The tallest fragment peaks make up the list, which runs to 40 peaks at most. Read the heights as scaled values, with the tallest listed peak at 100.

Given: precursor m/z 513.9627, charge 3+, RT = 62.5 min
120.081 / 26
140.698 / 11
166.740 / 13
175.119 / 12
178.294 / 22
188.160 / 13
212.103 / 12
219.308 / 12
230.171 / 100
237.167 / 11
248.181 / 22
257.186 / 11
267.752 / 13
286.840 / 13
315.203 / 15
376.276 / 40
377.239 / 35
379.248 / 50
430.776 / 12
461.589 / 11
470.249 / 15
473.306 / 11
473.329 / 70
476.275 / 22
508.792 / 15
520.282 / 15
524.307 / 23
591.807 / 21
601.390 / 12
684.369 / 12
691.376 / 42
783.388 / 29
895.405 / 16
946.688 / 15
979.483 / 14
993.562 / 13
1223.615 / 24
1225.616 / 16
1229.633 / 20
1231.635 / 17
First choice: (tmt)-FFSGDRGAPK(tmt)
ID confidence: near certain
Theoretical neutral mass: 1538.8611 Da; Precursor mass error: +3.3 ppm; Cleavages seen: 6 of 9; Taxon: Mus musculus; Order taken from the database: S3-D5, G7-A8
Peak assignments:
120.081 / 26 [imm F]
140.698 / 11 [?]
166.740 / 13 [?]
175.119 / 12 [?]
178.294 / 22 [?]
188.160 / 13 [?]
212.103 / 12 [?]
219.308 / 12 [?]
230.171 / 100 [tag ion]
237.167 / 11 [y2++]
248.181 / 22 [?]
257.186 / 11 [?]
267.752 / 13 [?]
286.840 / 13 [?]
315.203 / 15 [?]
376.276 / 40 [y1]
377.239 / 35 [b1]
379.248 / 50 [y5++]
430.776 / 12 [?]
461.589 / 11 [?]
470.249 / 15 [b6++]
473.306 / 11 [?]
473.329 / 70 [y2]
476.275 / 22 [?]
508.792 / 15 [y8++]
520.282 / 15 [?]
524.307 / 23 [b2]
591.807 / 21 [?]
601.390 / 12 [y4]
684.369 / 12 [?]
691.376 / 42 [?]
783.388 / 29 [b5]
895.405 / 16 [?]
946.688 / 15 [?]
979.483 / 14 [b7-NH3]
993.562 / 13 [?]
1223.615 / 24 [?]
1225.616 / 16 [?]
1229.633 / 20 [?]
1231.635 / 17 [?]

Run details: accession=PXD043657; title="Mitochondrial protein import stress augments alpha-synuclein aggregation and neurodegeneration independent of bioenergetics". The origin of the sample is Mus musculus. The peptides result from digestion with trypsin. Instrument = Orbitrap Fusion Lumos.